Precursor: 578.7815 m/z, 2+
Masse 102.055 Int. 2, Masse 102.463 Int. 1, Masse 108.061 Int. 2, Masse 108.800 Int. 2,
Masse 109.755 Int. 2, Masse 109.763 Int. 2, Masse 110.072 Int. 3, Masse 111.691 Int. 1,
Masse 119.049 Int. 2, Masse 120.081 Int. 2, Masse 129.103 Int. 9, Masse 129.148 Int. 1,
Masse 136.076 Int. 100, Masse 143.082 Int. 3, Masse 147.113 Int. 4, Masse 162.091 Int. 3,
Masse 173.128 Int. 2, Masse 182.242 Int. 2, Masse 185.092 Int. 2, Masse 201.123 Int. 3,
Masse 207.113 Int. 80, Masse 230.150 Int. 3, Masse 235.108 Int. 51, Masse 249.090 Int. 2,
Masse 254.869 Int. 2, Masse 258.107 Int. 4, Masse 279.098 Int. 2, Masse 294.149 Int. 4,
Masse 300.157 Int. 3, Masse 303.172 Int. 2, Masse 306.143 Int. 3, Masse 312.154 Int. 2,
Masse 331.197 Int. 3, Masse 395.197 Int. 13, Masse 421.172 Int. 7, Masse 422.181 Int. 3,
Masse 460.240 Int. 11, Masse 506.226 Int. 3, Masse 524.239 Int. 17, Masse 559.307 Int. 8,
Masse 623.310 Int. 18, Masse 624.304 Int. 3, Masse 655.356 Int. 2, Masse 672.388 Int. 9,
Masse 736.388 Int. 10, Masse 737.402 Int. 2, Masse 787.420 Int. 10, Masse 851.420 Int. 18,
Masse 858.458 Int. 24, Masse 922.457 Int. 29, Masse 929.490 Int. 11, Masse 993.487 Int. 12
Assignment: YAADLVETM[+15.9949]K, 99%
Modifications: oxidation on M9; Formula: C50H81N11O18S; Calculated monoisotopic mass: 1155.5482 Da; Precursor mass error: +0.2 ppm; Intensity explained: 89%; Observed mass: 1155.548 Da; Order not fixed by the main ion series: none
Ion assignments: 102.055 -> immonium E, 129.103 -> y_1-H2O, 136.076 -> immonium Y, 143.082 -> int. AA, 147.113 -> y_1, 207.113 -> a_2, 230.150 -> y_2-CH4SO, 235.108 -> b_2, 249.090 -> int. TM[+15.9949], 258.107 -> int. AAD, 294.149 -> y_2, 300.157 -> int. ADL, 306.143 -> b_3, 312.154 -> y_5²⁺, 331.197 -> y_3-CH4SO, 395.197 -> y_3, 421.172 -> b_4, 460.240 -> y_4-CH4SO, 506.226 -> y_4-H2O, 524.239 -> y_4, 559.307 -> y_5-CH4SO, 623.310 -> y_5, 736.388 -> y_6, 787.420 -> y_7-CH4SO, 851.420 -> y_7, 858.458 -> y_8-CH4SO, 922.457 -> y_8, 929.490 -> y_9-CH4SO, 993.487 -> y_9

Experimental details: Taxon: Homo sapiens. Sample conditions: method: Q Exactive, LC-MS/MS. Fragmentation was carried out by HCD.